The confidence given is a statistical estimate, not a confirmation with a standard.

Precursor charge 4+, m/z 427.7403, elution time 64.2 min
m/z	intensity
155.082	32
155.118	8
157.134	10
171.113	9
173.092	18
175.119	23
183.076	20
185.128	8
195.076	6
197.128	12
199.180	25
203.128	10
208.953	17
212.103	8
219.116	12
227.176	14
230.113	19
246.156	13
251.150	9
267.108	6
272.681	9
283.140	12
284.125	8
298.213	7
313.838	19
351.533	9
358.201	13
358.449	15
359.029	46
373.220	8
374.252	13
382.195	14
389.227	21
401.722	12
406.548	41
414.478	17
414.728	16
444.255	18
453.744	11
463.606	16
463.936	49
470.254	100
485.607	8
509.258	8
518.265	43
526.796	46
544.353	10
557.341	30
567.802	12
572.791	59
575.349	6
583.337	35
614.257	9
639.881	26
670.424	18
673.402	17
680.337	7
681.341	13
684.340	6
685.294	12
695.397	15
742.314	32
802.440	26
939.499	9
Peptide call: EATQILIHEEGIKAR
Probability: 99%
Alternatives: none found
Modifications: none
Monoisotopic mass: 1706.9315 Da
Precursor mass error: +0.3 ppm
Explained intensity: 38%
Bonds covered: 10 of 14
Source protein: Ferredoxin oxidoreductase alpha subunit (forA1, O67254)
Location: 305-319
Residues whose order the peaks leave open: E1-Q4, G11-I12
Peak assignments:
ion	m/z
y1	175.119
y2	246.156
y3	374.252
y5	544.353
y5^2	272.681
y6	673.402
y7	802.440
y7^2	401.722
y8	939.499
y8^2	470.254
y8^3	313.838
y9^2	526.796
y9^3	351.533
y10^2	583.337
y10^3	389.227
y11^2	639.881
y12-17^2	695.397
b2-18	183.076
b3-18	284.125
a2	173.092

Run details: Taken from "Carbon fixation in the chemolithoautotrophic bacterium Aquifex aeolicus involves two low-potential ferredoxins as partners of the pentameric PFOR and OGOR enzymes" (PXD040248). Derived from Aquifex aeolicus. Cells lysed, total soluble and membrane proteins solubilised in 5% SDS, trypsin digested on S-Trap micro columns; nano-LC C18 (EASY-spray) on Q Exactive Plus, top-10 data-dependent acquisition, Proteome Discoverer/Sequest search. The sample: strain: VF5; material: cells; medium: SME mineral medium with H2/CO2 and thiosulfate; time: late exponential phase; extract: soluble fraction. The digest was prepared with trypsin. Method used for fragmentation: HCD.